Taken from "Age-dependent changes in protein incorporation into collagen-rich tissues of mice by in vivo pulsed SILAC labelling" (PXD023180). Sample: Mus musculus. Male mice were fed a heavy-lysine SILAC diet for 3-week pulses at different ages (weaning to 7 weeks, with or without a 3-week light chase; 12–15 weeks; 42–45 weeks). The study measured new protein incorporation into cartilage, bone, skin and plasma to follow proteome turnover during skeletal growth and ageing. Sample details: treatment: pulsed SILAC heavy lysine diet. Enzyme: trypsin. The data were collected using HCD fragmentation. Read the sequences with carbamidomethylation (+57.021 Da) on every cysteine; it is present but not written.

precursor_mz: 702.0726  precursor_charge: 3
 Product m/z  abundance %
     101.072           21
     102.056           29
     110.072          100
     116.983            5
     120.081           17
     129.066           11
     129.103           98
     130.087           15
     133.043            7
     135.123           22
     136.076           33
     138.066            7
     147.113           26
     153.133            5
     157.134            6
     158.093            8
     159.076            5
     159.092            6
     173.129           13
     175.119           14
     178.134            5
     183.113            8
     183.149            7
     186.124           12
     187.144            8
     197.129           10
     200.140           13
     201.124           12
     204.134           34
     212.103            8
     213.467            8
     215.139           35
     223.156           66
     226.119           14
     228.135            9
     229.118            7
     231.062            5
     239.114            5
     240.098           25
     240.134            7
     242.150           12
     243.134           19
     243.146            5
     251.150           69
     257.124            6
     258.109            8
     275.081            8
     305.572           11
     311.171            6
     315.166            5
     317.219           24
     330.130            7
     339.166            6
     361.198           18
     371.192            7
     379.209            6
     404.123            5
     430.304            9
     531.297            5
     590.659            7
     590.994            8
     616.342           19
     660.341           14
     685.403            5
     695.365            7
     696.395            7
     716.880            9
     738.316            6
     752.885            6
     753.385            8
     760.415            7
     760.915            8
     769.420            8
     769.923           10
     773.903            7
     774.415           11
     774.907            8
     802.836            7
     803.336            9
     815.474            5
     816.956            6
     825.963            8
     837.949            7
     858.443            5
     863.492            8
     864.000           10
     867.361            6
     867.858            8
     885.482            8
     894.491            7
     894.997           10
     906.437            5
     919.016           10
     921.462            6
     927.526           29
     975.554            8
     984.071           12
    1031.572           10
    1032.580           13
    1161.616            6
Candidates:
1. HLQLAIRNDEELNKLLGK | 0.90
Molecular formula: C92H158N28O28; Calculated mass: 2103.1800 Da; Mass error: +7.6 ppm; Explained intensity: 51%; Cleavages seen: 11 of 17; Measured neutral mass: 2103.196 Da; Stretches of unproven order: L4-D9
Matched peaks: 101.07 (imm(Q)), 102.06 (imm(E)), 110.07 (imm(H)), 129.10 (y1-H2O), 130.09 (y1-NH3), 147.11 (y1), 186.12 (y2-H2O), 204.13 (y2), 223.16 (a2), 251.15 (b2), 317.22 (y3), 361.20 (b3-H2O), 379.21 (b3), 430.30 (y4), 531.30 (b9^2), 660.34 (b11^2), 696.40 (p-NH3^3), 716.88 (b12^2), 773.90 (b13^2), 837.95 (b14^2), 863.49 (y15^2), 864.00 (y15^2 M+1), 885.48 (b15-H2O^2), 894.49 (b15^2), 895.00 (b15^2 M+1), 919.02 (y16-NH3^2), 927.53 (y16^2), 975.55 (y17-NH3^2), 984.07 (y17^2)